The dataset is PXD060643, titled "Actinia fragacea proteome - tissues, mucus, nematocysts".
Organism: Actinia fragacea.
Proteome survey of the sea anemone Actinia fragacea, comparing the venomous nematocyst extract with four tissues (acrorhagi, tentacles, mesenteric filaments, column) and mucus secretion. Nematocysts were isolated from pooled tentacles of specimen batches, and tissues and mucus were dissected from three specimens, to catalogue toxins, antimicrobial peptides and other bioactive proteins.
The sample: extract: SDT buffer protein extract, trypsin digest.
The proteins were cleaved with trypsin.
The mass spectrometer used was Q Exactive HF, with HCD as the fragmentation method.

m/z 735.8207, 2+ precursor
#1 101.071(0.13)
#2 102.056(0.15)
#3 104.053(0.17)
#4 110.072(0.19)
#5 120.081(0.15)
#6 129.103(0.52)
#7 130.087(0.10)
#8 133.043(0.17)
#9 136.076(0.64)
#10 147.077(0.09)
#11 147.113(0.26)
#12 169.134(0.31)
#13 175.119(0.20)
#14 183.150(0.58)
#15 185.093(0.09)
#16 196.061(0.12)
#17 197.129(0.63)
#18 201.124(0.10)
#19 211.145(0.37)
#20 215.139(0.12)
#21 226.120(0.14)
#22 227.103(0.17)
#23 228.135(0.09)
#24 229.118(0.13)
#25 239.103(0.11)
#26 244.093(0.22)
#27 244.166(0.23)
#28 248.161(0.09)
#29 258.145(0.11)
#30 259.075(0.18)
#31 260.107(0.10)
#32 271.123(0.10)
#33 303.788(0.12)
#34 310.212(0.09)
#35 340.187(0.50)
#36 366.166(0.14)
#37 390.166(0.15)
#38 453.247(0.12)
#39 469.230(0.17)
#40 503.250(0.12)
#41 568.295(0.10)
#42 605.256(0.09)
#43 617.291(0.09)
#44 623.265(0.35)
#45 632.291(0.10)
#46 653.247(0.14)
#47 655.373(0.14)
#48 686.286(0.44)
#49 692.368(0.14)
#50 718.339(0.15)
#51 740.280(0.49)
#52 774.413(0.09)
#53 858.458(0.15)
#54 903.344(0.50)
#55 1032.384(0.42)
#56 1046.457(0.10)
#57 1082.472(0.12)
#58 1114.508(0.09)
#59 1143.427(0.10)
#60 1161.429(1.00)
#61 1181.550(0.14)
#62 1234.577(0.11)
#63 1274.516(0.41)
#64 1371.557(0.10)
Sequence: VPIEEYSSC[+57.0215]AC[+57.0215]R
Confidence: confident, 99%
Monoisotopic mass: 1469.6279 Da
Share of listed intensity explained: 55%
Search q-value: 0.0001
From protein: Uncharacterized protein LOC116288635 (LOC116288635, A0A6P8H4P1)
Location: 35-46
Residues the ladder does not order: S8-C11
Annotation:
#1 101.071(0.13) <?>
#2 102.056(0.15) <Imm-E>
#3 104.053(0.17) <?>
#4 110.072(0.19) <?>
#5 120.081(0.15) <?>
#6 129.103(0.52) <?>
#7 130.087(0.10) <?>
#8 133.043(0.17) <Imm-C(cam)>
#9 136.076(0.64) <Imm-Y>
#10 147.077(0.09) <?>
#11 147.113(0.26) <?>
#12 169.134(0.31) <a(2)>
#13 175.119(0.20) <y(1)>
#14 183.150(0.58) <internal PI-CO>
#15 185.093(0.09) <?>
#16 196.061(0.12) <?>
#17 197.129(0.63) <b(2)>
#18 201.124(0.10) <?>
#19 211.145(0.37) <internal PI>
#20 215.139(0.12) <?>
#21 226.120(0.14) <?>
#22 227.103(0.17) <?>
#23 228.135(0.09) <?>
#24 229.118(0.13) <?>
#25 239.103(0.11) <?>
#26 244.093(0.22) <?>
#27 244.166(0.23) <?>
#28 248.161(0.09) <?>
#29 258.145(0.11) <?>
#30 259.075(0.18) <?>
#31 260.107(0.10) <?>
#32 271.123(0.10) <?>
#33 303.788(0.12) <?>
#34 310.212(0.09) <b(3)>
#35 340.187(0.50) <internal PIE>
#36 366.166(0.14) <?>
#37 390.166(0.15) <?>
#38 453.247(0.12) <?>
#39 469.230(0.17) <internal PIEE>
#40 503.250(0.12) <?>
#41 568.295(0.10) <b(5)>
#42 605.256(0.09) <?>
#43 617.291(0.09) <?>
#44 623.265(0.35) <?>
#45 632.291(0.10) <internal PIEEY>
#46 653.247(0.14) <y(5)>
#47 655.373(0.14) <?>
#48 686.286(0.44) <y(11) 2+>
#49 692.368(0.14) <?>
#50 718.339(0.15) <?>
#51 740.280(0.49) <y(6)>
#52 774.413(0.09) <?>
#53 858.458(0.15) <?>
#54 903.344(0.50) <y(7)>
#55 1032.384(0.42) <y(8)>
#56 1046.457(0.10) <?>
#57 1082.472(0.12) <?>
#58 1114.508(0.09) <?>
#59 1143.427(0.10) <y(9)-H2O>
#60 1161.429(1.00) <y(9)>
#61 1181.550(0.14) <?>
#62 1234.577(0.11) <?>
#63 1274.516(0.41) <y(10)>
#64 1371.557(0.10) <y(11)>